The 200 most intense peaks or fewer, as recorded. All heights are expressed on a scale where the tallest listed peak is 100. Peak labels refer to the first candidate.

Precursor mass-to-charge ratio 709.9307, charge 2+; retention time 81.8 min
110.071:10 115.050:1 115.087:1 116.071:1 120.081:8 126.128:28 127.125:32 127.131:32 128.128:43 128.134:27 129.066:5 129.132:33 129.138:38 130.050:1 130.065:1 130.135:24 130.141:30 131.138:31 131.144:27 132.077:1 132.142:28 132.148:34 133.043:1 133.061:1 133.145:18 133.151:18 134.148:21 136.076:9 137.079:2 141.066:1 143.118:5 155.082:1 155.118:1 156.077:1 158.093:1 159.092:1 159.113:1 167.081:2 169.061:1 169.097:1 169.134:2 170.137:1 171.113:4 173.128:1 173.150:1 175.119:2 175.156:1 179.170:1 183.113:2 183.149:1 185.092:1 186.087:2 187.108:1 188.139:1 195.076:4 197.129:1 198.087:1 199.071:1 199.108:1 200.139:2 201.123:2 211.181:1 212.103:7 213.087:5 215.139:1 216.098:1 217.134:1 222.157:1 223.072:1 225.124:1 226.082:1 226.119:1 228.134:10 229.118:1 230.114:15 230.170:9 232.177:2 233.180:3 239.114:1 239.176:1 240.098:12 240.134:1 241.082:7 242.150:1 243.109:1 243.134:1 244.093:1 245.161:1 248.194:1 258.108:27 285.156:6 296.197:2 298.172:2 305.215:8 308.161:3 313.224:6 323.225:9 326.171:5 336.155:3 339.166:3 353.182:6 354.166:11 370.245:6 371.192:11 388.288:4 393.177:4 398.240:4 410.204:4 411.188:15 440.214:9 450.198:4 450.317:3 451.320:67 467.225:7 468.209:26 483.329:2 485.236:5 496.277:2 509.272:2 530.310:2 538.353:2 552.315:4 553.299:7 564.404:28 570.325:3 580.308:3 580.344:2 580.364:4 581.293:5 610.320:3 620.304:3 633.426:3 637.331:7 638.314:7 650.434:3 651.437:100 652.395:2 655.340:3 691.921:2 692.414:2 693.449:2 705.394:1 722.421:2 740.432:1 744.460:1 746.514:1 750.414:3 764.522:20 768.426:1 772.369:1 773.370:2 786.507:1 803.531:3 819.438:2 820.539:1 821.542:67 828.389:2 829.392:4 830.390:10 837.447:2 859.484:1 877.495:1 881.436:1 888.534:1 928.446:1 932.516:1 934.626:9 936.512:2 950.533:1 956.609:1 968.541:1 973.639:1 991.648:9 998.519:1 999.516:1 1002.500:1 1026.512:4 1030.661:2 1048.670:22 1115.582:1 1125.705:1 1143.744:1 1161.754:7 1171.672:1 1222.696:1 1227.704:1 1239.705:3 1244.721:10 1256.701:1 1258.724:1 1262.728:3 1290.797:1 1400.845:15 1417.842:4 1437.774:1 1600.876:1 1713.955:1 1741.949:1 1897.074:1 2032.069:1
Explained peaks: 115.050 internal GG, 126.128 tag reporter, 127.125 tag reporter, 127.131 tag reporter, 128.128 tag reporter, 128.134 tag reporter, 129.132 tag reporter, 129.138 tag reporter, 130.135 tag reporter, 130.141 tag reporter, 131.138 tag reporter, 131.144 tag reporter, 132.142 tag reporter, 132.148 tag reporter, 133.145 tag reporter, 133.151 tag reporter, 134.148 tag reporter, 143.118 internal LG-CO, 171.113 internal LG, 173.128 internal IS-CO, 183.113 internal IS-H2O, 201.123 internal IS, 215.139 internal EL-CO, 225.124 internal EL-H2O, 228.134 internal LGG, 230.114 a2, 240.098 b2-H2O, 241.082 b2-NH3, 243.134 internal EL, 258.108 b2, 285.156 internal GGLG, 305.215 tag ion, 353.182 b3-H2O, 354.166 b3-NH3, 371.192 b3, 410.204 b4-H2O, 411.188 b4-NH3, 451.320 y1, 467.225 b5-H2O, 468.209 b5-NH3, 485.236 b5, 564.404 y2, 580.308 b6-H2O, 581.293 b6-NH3, 633.426 y3-H2O, 637.331 b7-H2O, 638.314 b7-NH3, 651.437 y3, 655.340 b7, 740.432 a8, 746.514 y4-H2O, 750.414 b8-H2O, 764.522 y4, 768.426 b8, 803.531 y5-H2O, 821.542 y5, 837.447 b9-H2O, 934.626 y6, 950.533 b10-H2O, 968.541 b10, 973.639 y7-H2O, 991.648 y7, 1030.661 y8-H2O, 1048.670 y8, 1143.744 y9-H2O, 1161.754 y9, 1290.797 y10
Best hit: QELGGLGISIK(tmtpro)
Confidence: 0.99
Other contenders: none close
Molecular formula: C57[13C]7H112N14[15N]2O19 | Calculated monoisotopic mass: 1417.8465 Da | Precursor mass error: +0.2 ppm | Intensity explained: 77% | Bonds covered: 10 of 10 | Source protein: Beta-1-syntrophin (Sntb1, A6HRH8)

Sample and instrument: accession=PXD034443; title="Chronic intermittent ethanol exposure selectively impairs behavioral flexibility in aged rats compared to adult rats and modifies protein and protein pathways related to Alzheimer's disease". This one is from Rattus norvegicus. Sample conditions: material: hippocampus; time: young adult (8 weeks old at start); tmt mix: ethanol gavage and water gavage rats; fraction: 1. Digestion: trypsin. Tandem mass spectra were obtained on Q Exactive HF.